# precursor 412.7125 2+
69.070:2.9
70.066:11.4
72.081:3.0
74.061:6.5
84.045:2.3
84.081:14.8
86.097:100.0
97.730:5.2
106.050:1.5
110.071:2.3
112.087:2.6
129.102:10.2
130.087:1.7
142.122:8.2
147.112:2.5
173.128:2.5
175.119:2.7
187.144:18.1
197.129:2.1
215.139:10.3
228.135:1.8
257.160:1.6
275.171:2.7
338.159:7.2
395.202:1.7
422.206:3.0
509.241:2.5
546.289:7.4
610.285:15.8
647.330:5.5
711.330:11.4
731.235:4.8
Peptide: ITTSM[Oxidation]QK
Confidence in the match: secure, 99%
PTMs: oxidation on M5
Chemical formula: C33H61N9O13S
Monoisotopic mass: 823.4110 Da
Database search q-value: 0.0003
Species: Homo sapiens
Observed mass: 823.410 Da
Peak assignments: y1 (147.11), y2 (275.17), y3 (422.21), y4 (509.24), y5 (610.29), y6 (711.33), b2 (215.14), y1-H2O (129.10), y1-NH3 (130.09), y2-H2O (257.16), y5-CH4SO (546.29), y6-CH4SO (647.33), b2-H2O (197.13), a2 (187.14), imm(T) (74.06), imm(Q-NH3) (84.05), imm(K-NH3) (84.08), imm(L/I) (86.10)

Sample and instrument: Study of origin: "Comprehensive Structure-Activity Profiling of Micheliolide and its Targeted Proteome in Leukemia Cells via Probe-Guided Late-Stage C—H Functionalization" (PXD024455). This sample is of Homo sapiens origin. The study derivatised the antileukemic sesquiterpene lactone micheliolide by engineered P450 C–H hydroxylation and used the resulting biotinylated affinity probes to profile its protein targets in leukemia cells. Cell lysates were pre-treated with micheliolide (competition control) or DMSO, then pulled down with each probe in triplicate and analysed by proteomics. Sample details: strain: M9-ENL1; material: cell lysate; extract: neutravidin pull-down with biotinylated micheliolide probe. Proteins were digested with trypsin. MS2 spectra: HCD, acquired on Q Exactive Plus.